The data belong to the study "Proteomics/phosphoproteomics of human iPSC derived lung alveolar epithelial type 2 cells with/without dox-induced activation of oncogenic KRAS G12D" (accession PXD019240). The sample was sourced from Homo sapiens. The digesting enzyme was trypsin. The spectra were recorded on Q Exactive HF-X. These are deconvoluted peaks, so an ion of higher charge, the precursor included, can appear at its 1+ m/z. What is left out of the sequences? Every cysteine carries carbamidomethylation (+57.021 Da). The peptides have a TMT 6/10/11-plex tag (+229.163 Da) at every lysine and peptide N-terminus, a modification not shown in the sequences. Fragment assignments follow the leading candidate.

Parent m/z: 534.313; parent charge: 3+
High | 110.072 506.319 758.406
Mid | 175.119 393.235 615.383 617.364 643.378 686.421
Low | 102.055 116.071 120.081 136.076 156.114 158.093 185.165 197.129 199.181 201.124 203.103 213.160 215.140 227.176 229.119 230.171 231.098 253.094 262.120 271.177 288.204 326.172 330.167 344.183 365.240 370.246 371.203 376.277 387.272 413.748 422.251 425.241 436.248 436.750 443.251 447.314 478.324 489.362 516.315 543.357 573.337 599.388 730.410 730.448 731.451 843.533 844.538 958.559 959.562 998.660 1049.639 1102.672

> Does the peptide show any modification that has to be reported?
No modification to report.

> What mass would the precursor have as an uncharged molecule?
1599.917 Da [(m/z − 1.00728) × 3].

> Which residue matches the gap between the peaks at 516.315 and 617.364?
The spacing comes out at 101.049. That corresponds to threonine (T), residue mass 101.048.

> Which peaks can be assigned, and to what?
758.406: b4, 110.072: imm(H), 506.319: b2, 643.378: b3, 393.235: b1, 617.364: y5, 615.383: a3, 175.119: y1, 230.171: cleaved tag, 730.448: y6, 387.272: y3, 231.098: int(TE), 478.324: a2, 330.167: int(TEV), 516.315: y4, 271.177: y2-17, 253.094: int(HD), 201.124: int(DI-28), 365.240: a1, 443.251: int(DIIT), 158.093: y1-17, 344.183: int(ITE), 288.204: y2, 326.172: int(ITE-18), 843.533: y7, 229.119: int(DI), 370.246: y3-17, 958.559: y8, 136.076: imm(Y), 730.410: a4, 185.165: int(VI-28), 213.160: int(VI), 436.248: b5^2+, 197.129: int(IT-18), 203.103: int(TE-28), 215.140: int(IT), 199.181: int(II-28), 227.176: int(II), 102.055: imm(E)

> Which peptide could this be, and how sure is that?
YLHDIITEVIR 99%

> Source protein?
TRAF3-interacting protein 1 (TRAF3IP1, Q8TDR0), residues 34 to 44.

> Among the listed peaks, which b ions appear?
b1, b2, b3, b4 and b5.

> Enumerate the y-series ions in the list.
y1, y2, y3, y4, y5, y6, y7 and y8.